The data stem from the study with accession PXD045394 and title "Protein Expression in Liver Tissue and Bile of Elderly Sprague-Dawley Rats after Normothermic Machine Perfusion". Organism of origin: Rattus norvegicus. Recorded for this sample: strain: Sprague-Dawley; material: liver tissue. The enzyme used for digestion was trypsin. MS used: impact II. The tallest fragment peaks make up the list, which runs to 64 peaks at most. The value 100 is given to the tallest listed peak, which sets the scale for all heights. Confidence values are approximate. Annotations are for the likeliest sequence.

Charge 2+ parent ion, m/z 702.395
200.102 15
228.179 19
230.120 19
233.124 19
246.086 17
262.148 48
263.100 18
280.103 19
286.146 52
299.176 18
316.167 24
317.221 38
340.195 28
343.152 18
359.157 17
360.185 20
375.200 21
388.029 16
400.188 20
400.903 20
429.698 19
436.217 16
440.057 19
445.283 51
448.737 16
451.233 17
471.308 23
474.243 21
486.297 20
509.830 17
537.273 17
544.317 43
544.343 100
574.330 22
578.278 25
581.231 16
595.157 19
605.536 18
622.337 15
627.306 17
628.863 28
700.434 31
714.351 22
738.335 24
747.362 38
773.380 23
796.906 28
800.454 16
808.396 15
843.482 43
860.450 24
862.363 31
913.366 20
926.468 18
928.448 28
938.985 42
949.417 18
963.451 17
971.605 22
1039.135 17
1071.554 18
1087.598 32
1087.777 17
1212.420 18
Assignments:
- y4, 445.283
- y5, 544.343
- b7, 747.362
- b8, 860.450
Best match: SFSQLSPLVLGQK, probability 85%
Intensity explained: 14%
Bond coverage: 3 of 12
From protein: PR/SET domain 8 (Prdm8, D4A123)
Position in protein: 524-536
Organism: Rattus norvegicus
Precursor neutral mass: 1402.775 Da
Order not fixed by the main ion series: S1-P7, L10-K13